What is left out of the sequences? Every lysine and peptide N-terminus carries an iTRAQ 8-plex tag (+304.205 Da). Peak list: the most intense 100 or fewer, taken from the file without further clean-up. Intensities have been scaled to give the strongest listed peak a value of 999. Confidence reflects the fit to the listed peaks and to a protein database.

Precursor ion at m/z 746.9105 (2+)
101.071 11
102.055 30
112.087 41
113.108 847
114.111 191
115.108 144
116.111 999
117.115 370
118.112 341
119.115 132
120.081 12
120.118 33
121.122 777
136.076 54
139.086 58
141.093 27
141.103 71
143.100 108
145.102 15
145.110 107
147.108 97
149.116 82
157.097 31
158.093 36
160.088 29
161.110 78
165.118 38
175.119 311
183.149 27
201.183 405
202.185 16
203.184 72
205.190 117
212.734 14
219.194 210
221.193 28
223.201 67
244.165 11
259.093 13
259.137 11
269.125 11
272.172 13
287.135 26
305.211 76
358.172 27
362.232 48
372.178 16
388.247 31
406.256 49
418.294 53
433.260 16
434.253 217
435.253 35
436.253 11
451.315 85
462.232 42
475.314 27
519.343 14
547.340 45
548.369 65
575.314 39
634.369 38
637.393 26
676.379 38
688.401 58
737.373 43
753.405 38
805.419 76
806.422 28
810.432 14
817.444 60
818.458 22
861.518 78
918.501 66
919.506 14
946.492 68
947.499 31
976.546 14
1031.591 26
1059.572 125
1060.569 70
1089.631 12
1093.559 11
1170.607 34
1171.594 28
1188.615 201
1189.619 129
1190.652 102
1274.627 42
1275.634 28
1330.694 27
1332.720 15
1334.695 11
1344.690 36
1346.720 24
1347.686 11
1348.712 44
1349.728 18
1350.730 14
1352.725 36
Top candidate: ELEEILSAER
Probability: 99%
Runners-up: none
Calculated mass: 1491.8087 Da
Explained intensity: 63%
Cleavages seen: 7 of 9
Source protein: Lamin B2 (A0A3Q1FU67)
Location: 322-331
Taxon: Acanthochromis polyacanthus
Ions assigned: 102.06 is E immonium | 112.09 is R-NH3 immonium | 113.11 is reporter ion | 114.11 is reporter ion | 115.11 is reporter ion | 116.11 is reporter ion | 117.12 is reporter ion | 118.11 is reporter ion | 119.12 is reporter ion | 120.12 is reporter ion | 121.12 is reporter ion | 158.09 is y1-NH3 | 175.12 is y1 | 287.14 is y2-NH3 | 305.21 is cleaved tag | 358.17 is y3-NH3 | 372.18 is internal-LEE | 406.26 is a1 | 434.25 is b1 | 435.25 is b1 M+1 | 436.25 is b1 M+2 | 462.23 is y4 | 519.34 is a2 | 547.34 is b2 | 575.31 is y5 | 676.38 is b3 | 688.40 is y6 | 805.42 is b4 | 806.42 is b4 M+1 | 817.44 is y7 | 918.50 is b5 | 919.51 is b5 M+1 | 946.49 is y8 | 947.50 is y8 M+1 | 1031.59 is b6 | 1059.57 is y9 | 1060.57 is y9 M+1

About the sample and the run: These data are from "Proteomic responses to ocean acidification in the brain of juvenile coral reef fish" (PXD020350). Species sampled: Acanthochromis polyacanthus. Experimental condition: material: whole brain; time: juvenile, 5 weeks old; extract: protein, tryptic peptides, SCX fractionated; mixed channels: control and elevated CO2 (short-term, long-term, inter-generational) for sensitive and tolerant parental phenotypes. The protease here was trypsin. Instrument of acquisition: Q Exactive HF.